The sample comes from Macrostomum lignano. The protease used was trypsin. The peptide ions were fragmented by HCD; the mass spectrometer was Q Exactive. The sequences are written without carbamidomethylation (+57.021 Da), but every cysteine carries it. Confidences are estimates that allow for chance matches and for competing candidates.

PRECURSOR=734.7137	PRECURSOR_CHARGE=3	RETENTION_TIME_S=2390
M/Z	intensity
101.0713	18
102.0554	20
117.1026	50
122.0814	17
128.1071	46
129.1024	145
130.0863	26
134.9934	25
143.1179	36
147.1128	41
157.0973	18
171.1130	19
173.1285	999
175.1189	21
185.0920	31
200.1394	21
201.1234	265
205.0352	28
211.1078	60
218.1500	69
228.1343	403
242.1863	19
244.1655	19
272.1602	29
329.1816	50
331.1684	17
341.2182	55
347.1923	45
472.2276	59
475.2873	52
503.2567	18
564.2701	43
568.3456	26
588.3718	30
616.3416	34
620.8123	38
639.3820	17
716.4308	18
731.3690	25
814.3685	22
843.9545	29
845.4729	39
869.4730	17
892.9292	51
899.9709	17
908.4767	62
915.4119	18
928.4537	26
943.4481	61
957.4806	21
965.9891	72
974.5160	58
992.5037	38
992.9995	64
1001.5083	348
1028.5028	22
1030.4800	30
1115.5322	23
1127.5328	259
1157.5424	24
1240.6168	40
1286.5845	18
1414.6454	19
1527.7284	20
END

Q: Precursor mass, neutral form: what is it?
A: The value is 2201.119 Da, the product of (m/z − 1.00728) and 3.

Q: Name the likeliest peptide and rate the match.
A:
1. SIADEERVNTLEEQLKEAK, probability 90%
2. SIADDERINTLEEQLKEAK, probability 5%

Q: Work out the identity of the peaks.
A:
101.0713	Imm-Q
102.0554	Imm-E
129.1024	y1-H2O
130.0863	y1-NH3
147.1128	y1
173.1285	a2
200.1394	y2-H2O
201.1234	b2
218.1500	y2
242.1863	LK internal
244.1655	a3
272.1602	b3
329.1816	y3-H2O
347.1923	y3
475.2873	y4
588.3718	y5
716.4308	y6
843.9545	y14²⁺
845.4729	y7
899.9709	y15-NH3²⁺
908.4767	y15²⁺
957.4806	y8-NH3
965.9891	y16²⁺
974.5160	y8
992.5037	y17-H2O²⁺
992.9995	b17²⁺
1001.5083	y17²⁺
1115.5322	b10
Probably mixed in: VQLPSPDDIAQER, 2+, precursor 734.38. Ions: y1 175.1189, b2 228.1343, b3 341.2182, y4 503.2567, y5 616.3416, y6 731.3690, y8 943.4481, y9 1030.4800, y10 1127.5328, y11 1240.6168